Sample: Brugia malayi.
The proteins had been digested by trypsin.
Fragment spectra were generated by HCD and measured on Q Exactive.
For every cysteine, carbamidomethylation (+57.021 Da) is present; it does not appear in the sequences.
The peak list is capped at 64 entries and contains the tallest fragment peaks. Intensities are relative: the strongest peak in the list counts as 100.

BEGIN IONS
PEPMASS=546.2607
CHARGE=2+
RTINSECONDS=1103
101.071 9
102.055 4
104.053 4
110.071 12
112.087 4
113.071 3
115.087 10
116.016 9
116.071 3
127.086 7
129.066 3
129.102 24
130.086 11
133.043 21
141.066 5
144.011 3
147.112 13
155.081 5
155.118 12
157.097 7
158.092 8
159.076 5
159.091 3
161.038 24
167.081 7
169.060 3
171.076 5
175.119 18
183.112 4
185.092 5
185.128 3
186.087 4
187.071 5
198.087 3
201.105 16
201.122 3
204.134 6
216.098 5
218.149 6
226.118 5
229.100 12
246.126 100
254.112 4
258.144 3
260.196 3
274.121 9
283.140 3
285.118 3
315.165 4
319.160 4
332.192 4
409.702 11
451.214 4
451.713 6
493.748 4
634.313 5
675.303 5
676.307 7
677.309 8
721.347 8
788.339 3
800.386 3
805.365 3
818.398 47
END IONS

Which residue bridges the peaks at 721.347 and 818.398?
The two peaks differ by 97.051; this matches proline (P), residue mass 97.053.

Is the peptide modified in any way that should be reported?
Negative.

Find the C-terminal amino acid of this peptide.
The residue is lysine (K).

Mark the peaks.
y1 = 147.112; y2 = 218.149; y3 = 332.192; y7 = 634.313; y8 = 721.347; y9 = 818.398; y9^2 = 409.702; b2 = 274.121; y1-18 = 129.102; y1-17 = 130.086; y2-17 = 201.122; y3-17 = 315.165; y9-18 = 800.386; a1 = 133.043; a2 = 246.126; internal GT-18 = 141.066; internal PS-28 = 157.097; internal NA-28 = 158.092; internal GT = 159.076; internal PS-18 = 167.081; internal PS = 185.092; internal NA = 186.087; internal TN-18 = 198.087; internal TN = 216.098

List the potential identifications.
- CIPSSGGTNAK | 99%

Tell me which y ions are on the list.
y1, y2, y3, y7, y8 and y9.

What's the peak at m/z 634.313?
It is y7 at m/z 634.313: the last 7 residues (SGGTNAK), charge 1+.